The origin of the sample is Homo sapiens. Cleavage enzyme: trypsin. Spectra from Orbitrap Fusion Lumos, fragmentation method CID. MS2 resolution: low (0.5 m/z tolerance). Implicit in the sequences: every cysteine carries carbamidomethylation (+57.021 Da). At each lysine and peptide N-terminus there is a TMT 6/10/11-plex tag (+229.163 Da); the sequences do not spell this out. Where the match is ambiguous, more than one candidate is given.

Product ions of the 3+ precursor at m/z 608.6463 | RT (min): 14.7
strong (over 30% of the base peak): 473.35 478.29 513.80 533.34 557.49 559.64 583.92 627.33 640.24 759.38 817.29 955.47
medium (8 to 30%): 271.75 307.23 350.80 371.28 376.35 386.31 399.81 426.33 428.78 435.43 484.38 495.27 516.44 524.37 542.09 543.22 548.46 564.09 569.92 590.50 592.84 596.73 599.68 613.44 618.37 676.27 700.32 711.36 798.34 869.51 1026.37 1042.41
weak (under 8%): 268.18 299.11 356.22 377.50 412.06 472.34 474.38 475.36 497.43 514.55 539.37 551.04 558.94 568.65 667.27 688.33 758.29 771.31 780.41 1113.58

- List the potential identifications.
  QDGGTAPVASAS(ph)PK, 98%

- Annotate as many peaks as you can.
  * 271.75 = y3-98^2+
* 307.23 = y4-98^2+
* 350.80 = y5-98^2+
* 356.22 = y4^2+
* 376.35 = y1
* 386.31 = y6-98^2+
* 399.81 = y5^2+
* 428.78 = b7^2+
* 435.43 = y6^2+
* 473.35 = y2
* 474.38 = y2 iso1
* 478.29 = b8^2+
* 484.38 = y8-98^2+
* 513.80 = b9^2+
* 524.37 = y8-18^2+
* 533.34 = y8^2+
* 548.46 = b10-18^2+
* 557.49 = b10^2+
* 568.65 = y9^2+
* 583.92 = b11-18^2+
* 592.84 = b11^2+
* 613.44 = y4-98
* 627.33 = b12-98^2+ or y12-98^2+
* 640.24 = y3
* 676.27 = b12^2+ or y12^2+
* 688.33 = b5
* 700.32 = y5-98
* 711.36 = y4
* 759.38 = b6
* 771.31 = y6-98
* 780.41 = y5-18
* 798.34 = y5
* 869.51 = y6
* 955.47 = b8
* 1113.58 = b10